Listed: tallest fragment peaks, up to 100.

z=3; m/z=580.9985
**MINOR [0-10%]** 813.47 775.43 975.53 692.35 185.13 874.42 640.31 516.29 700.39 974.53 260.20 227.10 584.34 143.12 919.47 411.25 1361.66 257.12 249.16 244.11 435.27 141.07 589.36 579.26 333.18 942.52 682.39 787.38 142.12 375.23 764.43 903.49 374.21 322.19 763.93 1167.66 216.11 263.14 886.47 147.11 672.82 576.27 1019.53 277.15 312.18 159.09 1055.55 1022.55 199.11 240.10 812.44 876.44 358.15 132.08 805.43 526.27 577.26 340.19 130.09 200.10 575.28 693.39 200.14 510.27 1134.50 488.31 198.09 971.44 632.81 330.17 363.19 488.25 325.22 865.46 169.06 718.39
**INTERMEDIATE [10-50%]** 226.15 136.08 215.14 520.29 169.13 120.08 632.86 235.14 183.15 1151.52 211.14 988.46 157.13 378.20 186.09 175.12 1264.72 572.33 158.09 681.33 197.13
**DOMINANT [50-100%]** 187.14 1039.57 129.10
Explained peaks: imm F 120.08 | imm Y 136.08 | y1-NH3 158.09 | y1 175.12 | a2 187.14 | b2-H2O 197.13 | int. PE-CO 199.11 | b2 215.14 | int. PK 226.15 | int. PE 227.10 | int. YV-CO 235.14 | int. LY-CO 249.16 | int. YV 263.14 | int. LY 277.15 | y2 322.19 | int. VPK 325.22 | int. PEI 340.19 | b3 378.20 | y3 435.27 | y8++ 520.29 | int. QHLF 526.27 | y4 572.33 | y9++ 584.34 | y10++ 632.86 | y11++ 682.39 | int. PKPEIQ 693.39 | y5 700.39 | int. PEIQHL 718.39 | y12++ 763.93 | y12++ isotope 764.43 | y6 813.47 | y7 942.52 | y8-NH3 1022.55 | y8 1039.57 | y9 1167.66 | y10 1264.72
Ranking:
1. TLYVPKPEIQHLFR (prob. 99%)
Modified residues: none | Precursor error: +0.8 ppm | Intensity explained: 57% | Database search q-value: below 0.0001 | Order not shown by the fragments: T1-L2

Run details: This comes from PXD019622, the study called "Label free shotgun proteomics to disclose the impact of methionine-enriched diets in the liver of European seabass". The sample derives from Dicentrarchus labrax. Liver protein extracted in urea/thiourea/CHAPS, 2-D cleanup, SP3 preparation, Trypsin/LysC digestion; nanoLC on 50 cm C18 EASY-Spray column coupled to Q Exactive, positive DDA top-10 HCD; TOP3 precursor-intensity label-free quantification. Conditions of this sample: material: liver; time: 85 days of feeding. Proteolytic enzyme: trypsin. Instrument used: Q Exactive.